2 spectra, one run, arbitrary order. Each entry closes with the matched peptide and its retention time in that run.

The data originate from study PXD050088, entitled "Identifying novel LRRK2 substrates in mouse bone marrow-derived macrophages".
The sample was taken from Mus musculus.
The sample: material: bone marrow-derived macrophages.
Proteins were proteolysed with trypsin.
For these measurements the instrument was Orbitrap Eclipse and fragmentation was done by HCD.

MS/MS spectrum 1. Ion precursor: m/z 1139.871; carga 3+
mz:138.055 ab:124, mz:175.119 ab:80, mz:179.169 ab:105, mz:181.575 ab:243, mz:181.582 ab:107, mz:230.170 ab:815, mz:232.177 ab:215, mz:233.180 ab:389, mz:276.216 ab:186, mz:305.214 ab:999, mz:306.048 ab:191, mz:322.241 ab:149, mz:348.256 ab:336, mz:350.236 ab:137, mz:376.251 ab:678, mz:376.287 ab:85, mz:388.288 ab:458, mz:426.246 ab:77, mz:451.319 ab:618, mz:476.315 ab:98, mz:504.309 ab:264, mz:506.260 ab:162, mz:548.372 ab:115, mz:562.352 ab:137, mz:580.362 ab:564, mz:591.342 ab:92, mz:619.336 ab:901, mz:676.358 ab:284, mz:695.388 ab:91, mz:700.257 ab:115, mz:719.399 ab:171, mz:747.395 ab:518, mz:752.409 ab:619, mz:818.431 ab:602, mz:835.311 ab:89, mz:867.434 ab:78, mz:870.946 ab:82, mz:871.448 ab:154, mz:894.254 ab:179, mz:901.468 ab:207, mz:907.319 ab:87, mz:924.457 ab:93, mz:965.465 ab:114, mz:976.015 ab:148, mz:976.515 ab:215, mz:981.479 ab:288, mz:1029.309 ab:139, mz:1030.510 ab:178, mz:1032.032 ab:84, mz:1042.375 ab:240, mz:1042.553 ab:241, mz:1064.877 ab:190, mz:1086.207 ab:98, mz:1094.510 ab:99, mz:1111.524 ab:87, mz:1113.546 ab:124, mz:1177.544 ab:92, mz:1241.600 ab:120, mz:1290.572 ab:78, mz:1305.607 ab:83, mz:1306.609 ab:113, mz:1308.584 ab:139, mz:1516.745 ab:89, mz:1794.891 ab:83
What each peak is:
305.214 tag ion
348.256 a1
376.251 b1
451.319 y1
476.315 a2
504.309 b2
562.352 y2-H2O
580.362 y2
591.342 a3
619.336 b3
676.358 b4
695.388 y3
719.399 a5
747.395 b5
752.409 y4
818.431 b6
867.434 y5
870.946 y11-H3PO4 2+
871.448 y11-H3PO4 2+ iso1
901.468 b7-CH4SO
924.457 y6
965.465 b7
976.015 y13-H3PO4 2+
976.515 y13-H3PO4 2+ iso1
981.479 y7
1030.510 b8-CH4SO
1094.510 b8
1177.544 b9-CH4SO
1305.607 b10-CH4SO
1306.609 b10-CH4SO iso1
1308.584 y10-H3PO4
Candidate: [+304.2071]-AQDGAAM[+15.9949]EM[+15.9949]QPLK[+304.2071]S[+79.9663]EEGGDGDEK[+304.2071], probability 99%
Recorded at 58.0 min

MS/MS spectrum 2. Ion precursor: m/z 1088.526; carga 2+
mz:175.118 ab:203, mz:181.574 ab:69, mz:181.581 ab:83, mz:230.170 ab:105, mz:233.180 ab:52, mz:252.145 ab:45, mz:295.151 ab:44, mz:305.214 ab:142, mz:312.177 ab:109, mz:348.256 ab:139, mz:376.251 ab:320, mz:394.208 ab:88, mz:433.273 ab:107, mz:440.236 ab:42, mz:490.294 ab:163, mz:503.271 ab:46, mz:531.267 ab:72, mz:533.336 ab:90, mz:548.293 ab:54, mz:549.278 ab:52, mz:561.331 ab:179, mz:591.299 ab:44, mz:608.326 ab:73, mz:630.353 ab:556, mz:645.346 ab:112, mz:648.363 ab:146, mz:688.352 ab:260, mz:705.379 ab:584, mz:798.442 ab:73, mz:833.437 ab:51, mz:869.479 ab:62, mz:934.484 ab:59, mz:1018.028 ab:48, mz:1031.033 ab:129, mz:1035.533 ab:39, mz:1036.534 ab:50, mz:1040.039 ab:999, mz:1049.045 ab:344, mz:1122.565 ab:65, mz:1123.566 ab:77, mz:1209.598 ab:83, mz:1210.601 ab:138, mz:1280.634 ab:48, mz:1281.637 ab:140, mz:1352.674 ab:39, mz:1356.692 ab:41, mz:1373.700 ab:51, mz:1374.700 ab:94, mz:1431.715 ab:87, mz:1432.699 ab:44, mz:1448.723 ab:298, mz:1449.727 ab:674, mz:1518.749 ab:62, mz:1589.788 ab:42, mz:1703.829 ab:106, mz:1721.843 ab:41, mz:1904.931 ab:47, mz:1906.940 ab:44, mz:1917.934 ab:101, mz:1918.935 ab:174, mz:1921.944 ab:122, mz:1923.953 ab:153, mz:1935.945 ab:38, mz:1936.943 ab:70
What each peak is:
175.118 y1
295.151 y2-NH3
305.214 tag ion
312.177 y2
348.256 a1
376.251 b1
394.208 int(QPPA)
433.273 b2
440.236 y3
490.294 b3
531.267 int(PPAQH)
533.336 a4
561.331 b4
591.299 y5-NH3
608.326 y5
630.353 b5-H3PO4
688.352 y6-NH3
705.379 y6
798.442 b7-H3PO4
833.437 y7
869.479 b8-H3PO4
934.484 y8
1035.533 y9
1036.534 y9 iso1
1122.565 y10
1123.566 y10 iso1
1209.598 y11
1280.634 y12
1373.700 b13-H3PO4
1448.723 y14
Candidate: [+304.2071]-AGGAS[+79.9663]PAASSTTQPPAQHR, probability 99%
Recorded at 25.1 min